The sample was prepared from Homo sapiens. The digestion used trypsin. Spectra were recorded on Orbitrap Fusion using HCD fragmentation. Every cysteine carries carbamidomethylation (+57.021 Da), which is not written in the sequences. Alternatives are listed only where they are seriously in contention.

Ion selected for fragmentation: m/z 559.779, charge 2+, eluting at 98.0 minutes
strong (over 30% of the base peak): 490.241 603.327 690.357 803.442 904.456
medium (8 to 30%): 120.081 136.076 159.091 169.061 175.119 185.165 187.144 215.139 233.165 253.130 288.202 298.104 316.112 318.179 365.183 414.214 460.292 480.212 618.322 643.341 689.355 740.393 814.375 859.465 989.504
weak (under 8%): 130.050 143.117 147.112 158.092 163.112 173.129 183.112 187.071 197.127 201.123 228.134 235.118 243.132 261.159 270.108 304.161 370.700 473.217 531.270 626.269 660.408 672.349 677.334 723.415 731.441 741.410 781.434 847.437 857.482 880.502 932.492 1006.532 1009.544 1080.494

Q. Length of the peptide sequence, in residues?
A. Residue count: 9.

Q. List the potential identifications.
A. EGELSLWER (confident)

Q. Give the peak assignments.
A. y1 +R 175.12; y2 +E 304.16; y3 +W 490.24; y4 +L 603.33; y5 +S 690.36; y6 +L 803.44; y7 +E 932.49; y8 +G 989.50; b2 +EG 187.07; b3 +E 316.11; y1-17 158.09; y3-17 473.22; y5-18 672.35; b2-18 169.06; b3-18 298.10; int(LS-28) 173.13; int(LS-18) 183.11; int(LS) 201.12; int(EL-28) 215.14; int(EL) 243.13; imm. W 159.09